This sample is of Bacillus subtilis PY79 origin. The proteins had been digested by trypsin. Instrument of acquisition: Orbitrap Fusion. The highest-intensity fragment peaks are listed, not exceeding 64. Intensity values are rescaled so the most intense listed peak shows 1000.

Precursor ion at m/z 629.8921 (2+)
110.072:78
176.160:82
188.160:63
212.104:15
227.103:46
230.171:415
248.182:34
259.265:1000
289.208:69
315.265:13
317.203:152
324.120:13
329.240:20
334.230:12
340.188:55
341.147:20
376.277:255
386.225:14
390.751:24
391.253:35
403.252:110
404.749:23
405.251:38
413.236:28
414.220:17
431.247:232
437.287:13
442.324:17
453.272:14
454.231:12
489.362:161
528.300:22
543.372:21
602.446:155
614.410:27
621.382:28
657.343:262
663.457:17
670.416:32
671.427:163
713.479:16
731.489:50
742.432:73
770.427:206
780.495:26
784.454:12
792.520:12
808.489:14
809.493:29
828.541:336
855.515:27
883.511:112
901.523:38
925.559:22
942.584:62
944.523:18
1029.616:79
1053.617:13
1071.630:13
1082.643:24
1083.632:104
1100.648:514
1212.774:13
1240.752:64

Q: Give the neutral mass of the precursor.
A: 1257.770 Da. Working: subtract the proton mass 1.00728 from the m/z, then multiply by 2.

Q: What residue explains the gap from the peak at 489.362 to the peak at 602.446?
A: The distance between the peaks is 113.084, which fits the residue mass of leucine or isoleucine (L/I), 113.084.

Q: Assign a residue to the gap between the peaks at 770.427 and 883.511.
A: The interval measures 113.084 and matches leucine or isoleucine (L/I), residue mass 113.084.

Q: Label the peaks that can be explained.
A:
376.277  y1 +K[TMT6plex]
489.362  y2 +L
602.446  y3 +L
731.489  y4 +E
828.541  y5 +P
942.584  y6 +N
317.203  b1 +[TMT6plex]-S
431.247  b2 +N
528.300  b3 +P
657.343  b4 +E
770.427  b5 +L
883.511  b6 +L
713.479  y4-H2O
925.559  y6-NH3
413.236  b2-H2O
414.220  b2-NH3
289.208  a1
403.252  a2
742.432  a5
855.515  a6
621.382  precursor-NH3 2+
212.104  internal NP
227.103  internal PE
340.188  internal PEL
341.147  internal NPE
453.272  internal PELL
454.231  internal NPEL
230.171  intact tag

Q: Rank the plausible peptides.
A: [TMT6plex]-SNPELLK[TMT6plex] (high)

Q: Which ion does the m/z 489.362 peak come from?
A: What appears at m/z 489.362 is y2, namely the last 2 residues (LK), charge 1+.

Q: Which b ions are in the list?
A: b1, b2, b3, b4, b5 and b6.